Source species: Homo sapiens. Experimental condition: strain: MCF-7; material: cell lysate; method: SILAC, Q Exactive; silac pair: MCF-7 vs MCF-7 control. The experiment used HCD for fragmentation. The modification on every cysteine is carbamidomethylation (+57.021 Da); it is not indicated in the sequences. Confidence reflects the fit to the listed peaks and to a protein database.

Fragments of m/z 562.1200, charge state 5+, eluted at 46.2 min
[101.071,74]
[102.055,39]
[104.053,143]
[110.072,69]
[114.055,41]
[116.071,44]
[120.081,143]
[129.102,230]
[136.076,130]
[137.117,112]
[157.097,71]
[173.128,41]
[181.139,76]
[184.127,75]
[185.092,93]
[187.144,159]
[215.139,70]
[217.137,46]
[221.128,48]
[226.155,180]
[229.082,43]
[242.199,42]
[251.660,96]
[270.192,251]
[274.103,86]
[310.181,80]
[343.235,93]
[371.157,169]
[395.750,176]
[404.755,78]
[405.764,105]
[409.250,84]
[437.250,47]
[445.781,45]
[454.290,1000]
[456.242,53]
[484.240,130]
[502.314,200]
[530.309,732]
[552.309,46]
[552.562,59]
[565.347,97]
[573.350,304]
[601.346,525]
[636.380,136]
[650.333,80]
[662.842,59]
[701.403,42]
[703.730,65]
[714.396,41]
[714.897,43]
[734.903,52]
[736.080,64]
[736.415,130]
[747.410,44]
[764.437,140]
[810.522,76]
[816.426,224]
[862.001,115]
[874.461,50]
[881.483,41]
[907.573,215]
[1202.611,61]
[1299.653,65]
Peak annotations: y3 +PKV = 343.235, y7 = 810.522, y7²⁺ = 405.764, y8 +P = 907.573, y8²⁺ = 454.290, y15²⁺ = 862.001, y19³⁺ = 703.730, y20³⁺ +P = 736.080, b2 +RI = 270.192, b3²⁺ +P = 184.127, b4 +Y = 530.309, b5 +A = 601.346, b12³⁺ = 437.250, y8-NH3²⁺ = 445.781, a2 = 242.199, a4 = 502.314, a5 = 573.350, internal PS-CO = 157.097, internal PS = 185.092, internal PK = 226.155, internal SGE = 274.103, internal PSGE = 371.157, internal PSGEI = 484.240, internal PPNKK = 565.347, internal PKFSLQ = 701.403, immonium Q = 101.071, immonium E = 102.055, immonium F = 120.081, immonium Y = 136.076, y20³⁺ isotope = 736.415
Possible identities:
1) RIPYAPSGEIPKFSLQDPPNKKPKV | high
Mods: none | Molecular formula: C130H208N34O35 | Monoisotopic mass: 2805.5541 Da | Mass error: +3.4 ppm | Explained intensity: 65% | Protein match: UDP-glucose 6-dehydrogenase (UGDH, O60701) | Residues: 470-494 | Measured neutral mass: 2805.564 Da